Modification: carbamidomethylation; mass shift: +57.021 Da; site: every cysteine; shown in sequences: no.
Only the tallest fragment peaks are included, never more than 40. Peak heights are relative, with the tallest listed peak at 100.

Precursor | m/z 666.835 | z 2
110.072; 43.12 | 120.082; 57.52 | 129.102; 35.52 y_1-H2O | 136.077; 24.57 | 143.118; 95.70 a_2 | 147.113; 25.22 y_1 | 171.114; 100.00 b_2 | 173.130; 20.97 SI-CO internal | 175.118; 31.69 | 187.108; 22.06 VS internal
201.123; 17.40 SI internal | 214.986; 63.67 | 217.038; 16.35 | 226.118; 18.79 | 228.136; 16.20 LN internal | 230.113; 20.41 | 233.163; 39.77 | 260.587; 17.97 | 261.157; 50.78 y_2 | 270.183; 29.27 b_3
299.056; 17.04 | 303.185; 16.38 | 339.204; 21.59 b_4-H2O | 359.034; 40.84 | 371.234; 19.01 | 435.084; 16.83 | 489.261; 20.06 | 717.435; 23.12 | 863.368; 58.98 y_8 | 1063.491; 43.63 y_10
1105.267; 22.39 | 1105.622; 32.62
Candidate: AVVSIDGSDDLNK 0.99
PTMs: none
Molecular formula: C55H93N15O23
Theoretical neutral mass: 1331.6569 Da
Bond coverage: 5 of 12
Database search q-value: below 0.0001
Neutral mass: 1331.655 Da
Residues the ladder does not order: A1-V2, S4-I5, D6-L11

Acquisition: The sample was prepared from Mycobacterium tuberculosis. Conditions of this sample: material: cells; medium: Middlebrook 7H9 with OADC; extract: whole-cell lysate, in-gel trypsin digest. Protein cleavage by trypsin. These spectra were measured on Q Exactive.